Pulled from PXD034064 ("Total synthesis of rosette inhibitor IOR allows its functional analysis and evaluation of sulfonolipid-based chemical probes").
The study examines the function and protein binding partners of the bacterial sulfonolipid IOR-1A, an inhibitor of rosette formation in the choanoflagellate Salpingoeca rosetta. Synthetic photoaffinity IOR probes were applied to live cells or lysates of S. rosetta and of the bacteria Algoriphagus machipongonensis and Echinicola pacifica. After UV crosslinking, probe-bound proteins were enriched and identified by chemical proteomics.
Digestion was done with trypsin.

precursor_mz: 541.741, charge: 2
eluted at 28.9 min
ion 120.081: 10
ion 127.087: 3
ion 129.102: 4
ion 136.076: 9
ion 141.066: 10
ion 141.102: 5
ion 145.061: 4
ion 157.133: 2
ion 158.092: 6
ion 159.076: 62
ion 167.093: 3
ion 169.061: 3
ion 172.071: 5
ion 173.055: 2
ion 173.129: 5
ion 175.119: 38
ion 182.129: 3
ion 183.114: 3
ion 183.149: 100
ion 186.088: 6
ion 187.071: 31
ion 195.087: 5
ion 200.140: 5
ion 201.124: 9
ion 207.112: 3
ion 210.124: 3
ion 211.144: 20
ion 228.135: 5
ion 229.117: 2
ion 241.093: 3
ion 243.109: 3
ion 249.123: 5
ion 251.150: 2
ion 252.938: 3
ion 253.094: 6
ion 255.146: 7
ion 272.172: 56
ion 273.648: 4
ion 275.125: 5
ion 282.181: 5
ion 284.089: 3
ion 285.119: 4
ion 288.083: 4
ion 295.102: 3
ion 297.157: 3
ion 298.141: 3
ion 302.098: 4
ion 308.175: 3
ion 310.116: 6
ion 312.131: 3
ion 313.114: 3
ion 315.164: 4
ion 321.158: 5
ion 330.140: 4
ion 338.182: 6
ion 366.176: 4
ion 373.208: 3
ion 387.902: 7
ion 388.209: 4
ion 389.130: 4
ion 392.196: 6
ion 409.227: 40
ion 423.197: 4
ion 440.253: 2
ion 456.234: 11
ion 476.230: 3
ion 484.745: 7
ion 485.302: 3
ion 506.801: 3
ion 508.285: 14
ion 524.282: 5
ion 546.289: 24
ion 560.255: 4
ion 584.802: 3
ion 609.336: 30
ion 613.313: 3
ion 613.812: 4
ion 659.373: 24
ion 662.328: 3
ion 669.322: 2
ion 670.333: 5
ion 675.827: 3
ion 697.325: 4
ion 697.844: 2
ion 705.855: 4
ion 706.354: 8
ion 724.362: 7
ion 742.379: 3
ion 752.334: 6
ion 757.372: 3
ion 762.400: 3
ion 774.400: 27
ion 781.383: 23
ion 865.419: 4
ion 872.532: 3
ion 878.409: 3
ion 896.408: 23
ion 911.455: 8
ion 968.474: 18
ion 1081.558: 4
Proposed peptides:
1) DADGDTVAYR - high, 99%
Formula: C44H67N13O19
Theoretical neutral mass: 1081.4676 Da
Source protein: protein-tyrosine-phosphatase (PTSG_11235, F2USU1)
Precursor neutral mass: 1081.467 Da
Order taken from the database: D1-A2, V7-A8
Marked peaks: y_1+ = 175.119 | y_2+ = 338.182 | y_4+ = 508.285 | y_5+ = 609.336 | y_6+ = 724.362 | y_7+ = 781.383 | y_8+ = 896.408 | b_2+ = 187.071 | b_3+ = 302.098 | y_1-NH3+ = 158.092 | y_2-NH3+ = 321.158 | y_3-NH3+ = 392.196 | y_6-H2O+ = 706.354 | b_2-H2O+ = 169.061 | b_3-H2O+ = 284.089 | a_2+ = 159.076 | internal-DGD = 288.083 | internal-DGDT = 389.130 | Y immonium = 136.076